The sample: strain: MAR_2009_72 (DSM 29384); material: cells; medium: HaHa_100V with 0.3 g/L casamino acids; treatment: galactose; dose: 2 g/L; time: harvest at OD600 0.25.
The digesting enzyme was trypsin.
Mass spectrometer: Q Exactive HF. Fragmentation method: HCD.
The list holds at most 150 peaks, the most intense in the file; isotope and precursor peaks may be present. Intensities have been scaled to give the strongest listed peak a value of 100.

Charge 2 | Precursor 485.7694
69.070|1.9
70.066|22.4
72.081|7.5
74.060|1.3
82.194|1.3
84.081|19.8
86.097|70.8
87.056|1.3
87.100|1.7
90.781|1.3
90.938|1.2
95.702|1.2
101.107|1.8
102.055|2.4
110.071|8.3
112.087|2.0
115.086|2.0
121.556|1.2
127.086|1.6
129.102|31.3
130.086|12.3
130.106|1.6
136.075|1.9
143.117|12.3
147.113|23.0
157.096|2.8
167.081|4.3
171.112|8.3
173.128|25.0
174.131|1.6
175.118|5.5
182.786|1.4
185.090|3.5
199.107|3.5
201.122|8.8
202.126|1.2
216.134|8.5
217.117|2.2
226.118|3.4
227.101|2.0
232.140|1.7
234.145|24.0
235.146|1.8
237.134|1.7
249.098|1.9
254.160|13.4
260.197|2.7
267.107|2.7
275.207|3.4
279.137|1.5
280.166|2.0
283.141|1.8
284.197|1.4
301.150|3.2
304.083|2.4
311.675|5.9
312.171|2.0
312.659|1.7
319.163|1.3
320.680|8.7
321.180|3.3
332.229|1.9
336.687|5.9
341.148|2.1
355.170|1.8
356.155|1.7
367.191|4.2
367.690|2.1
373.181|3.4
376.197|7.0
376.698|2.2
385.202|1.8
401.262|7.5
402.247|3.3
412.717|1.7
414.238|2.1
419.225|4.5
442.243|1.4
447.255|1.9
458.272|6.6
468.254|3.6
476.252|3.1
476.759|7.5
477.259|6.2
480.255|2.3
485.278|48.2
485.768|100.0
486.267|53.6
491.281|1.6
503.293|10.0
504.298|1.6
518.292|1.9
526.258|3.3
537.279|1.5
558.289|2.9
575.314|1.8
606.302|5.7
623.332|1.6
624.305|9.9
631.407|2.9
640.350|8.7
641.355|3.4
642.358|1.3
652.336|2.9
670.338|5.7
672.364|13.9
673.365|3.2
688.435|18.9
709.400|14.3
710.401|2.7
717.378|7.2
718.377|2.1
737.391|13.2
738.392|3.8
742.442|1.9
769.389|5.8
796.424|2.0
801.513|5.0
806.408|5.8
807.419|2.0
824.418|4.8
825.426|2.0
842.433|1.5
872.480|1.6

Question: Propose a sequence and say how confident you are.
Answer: PRPEGSISK
Estimated confidence: very strong
Other contenders: none

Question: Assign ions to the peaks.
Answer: imm(P) = 70.066 | imm(K-NH3) = 84.081 | imm(L/I) = 86.097 | imm(L/I) isotope = 87.100 | imm(K) = 101.107 | imm(E) = 102.055 | imm(R-NH3) = 112.087 | y1-H2O = 129.102 | y1-NH3 = 130.086 | y1-H2O isotope = 130.106 | y1 = 147.113 | y2-H2O = 216.134 | y2-NH3 = 217.117 | y2 = 234.145 | y2 isotope = 235.146 | b2-NH3 = 237.134 | b2 = 254.160 | b6 2+ = 312.659 | b8 2+ = 412.717 | parent-H2O 2+ = 476.759 | parent-H2O 2+ isotope = 477.259 | b4 = 480.255 | parent 2+ = 485.768 | parent 2+ isotope = 486.267 | y5 = 491.281 | b5 = 537.279 | b6-H2O = 606.302 | b6 = 624.305 | a7 = 709.400 | a7 isotope = 710.401 | y7 = 717.378 | y7 isotope = 718.377 | b7 = 737.391 | b7 isotope = 738.392 | a8 = 796.424 | b8-H2O = 806.408 | b8 = 824.418 | b8 isotope = 825.426

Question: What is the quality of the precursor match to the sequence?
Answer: theoretical_mz=485.7694; error=-0.1 ppm.